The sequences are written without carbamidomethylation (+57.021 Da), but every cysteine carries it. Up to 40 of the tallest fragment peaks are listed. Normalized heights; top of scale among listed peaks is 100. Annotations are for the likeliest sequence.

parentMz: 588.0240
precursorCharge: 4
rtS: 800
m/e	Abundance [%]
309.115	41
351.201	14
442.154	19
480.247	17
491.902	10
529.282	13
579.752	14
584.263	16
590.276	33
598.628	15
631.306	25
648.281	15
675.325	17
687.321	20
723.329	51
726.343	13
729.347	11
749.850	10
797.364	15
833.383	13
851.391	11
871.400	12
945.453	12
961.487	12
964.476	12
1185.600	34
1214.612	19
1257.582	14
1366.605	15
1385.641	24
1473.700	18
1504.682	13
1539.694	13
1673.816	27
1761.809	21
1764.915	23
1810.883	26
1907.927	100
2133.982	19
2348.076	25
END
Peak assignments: 351.201 -> y3, 480.247 -> y4, 723.329 -> y6, 851.391 -> y7, 964.476 -> y8, 1473.700 -> y12, 491.902 -> y12^3, 1673.816 -> y14, 1810.883 -> y15, 1907.927 -> y16, 442.154 -> b4, 749.850 -> b13^2, 871.400 -> b15^2, 833.383 -> y7-H2O, 945.453 -> y16-H2O^2, 2133.982 -> y18-NH3, 309.115 -> b3-H2O, 687.321 -> PHSIHD internal
Proposed peptide: [-18.0106]-ESQDPHSIHDKELQDQEFGK
Match probability: 0.65
Other contenders: none
Observed mass: 2348.067 Da

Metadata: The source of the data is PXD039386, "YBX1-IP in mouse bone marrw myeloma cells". Origin (species): Mus musculus. The proteins underwent trypsin digestion. MS instrument: Q Exactive HF | fragmentation: CID.